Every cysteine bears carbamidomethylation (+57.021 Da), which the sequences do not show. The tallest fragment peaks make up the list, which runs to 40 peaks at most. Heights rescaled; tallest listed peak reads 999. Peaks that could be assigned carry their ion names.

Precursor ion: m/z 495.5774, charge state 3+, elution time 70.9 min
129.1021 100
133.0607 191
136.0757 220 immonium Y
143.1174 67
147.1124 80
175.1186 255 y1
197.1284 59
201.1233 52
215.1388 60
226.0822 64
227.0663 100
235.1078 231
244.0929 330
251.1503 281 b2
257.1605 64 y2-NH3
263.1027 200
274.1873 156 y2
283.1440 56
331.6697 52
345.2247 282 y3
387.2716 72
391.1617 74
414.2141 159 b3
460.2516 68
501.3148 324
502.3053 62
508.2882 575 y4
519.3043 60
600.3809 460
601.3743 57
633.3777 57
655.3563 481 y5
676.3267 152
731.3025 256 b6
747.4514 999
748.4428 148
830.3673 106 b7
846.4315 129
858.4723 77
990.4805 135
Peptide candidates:
1. LHYSN[Deamidated]DVFYAVR (95%)
Modifications: deamidation on N5 | Error: +0.5 ppm | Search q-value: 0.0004 | Stretches of unproven order: L1-H2, S4-D6

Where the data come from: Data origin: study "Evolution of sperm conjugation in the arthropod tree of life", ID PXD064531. Conditions of this sample: organism: Cuerna striata; material: spermatostyles (pooled from several males); extract: SDS-PAGE gel slice, in-gel tryptic digest; fraction: gel slice 4. For digestion, trypsin was used. Spectrometer: Orbitrap Fusion Lumos.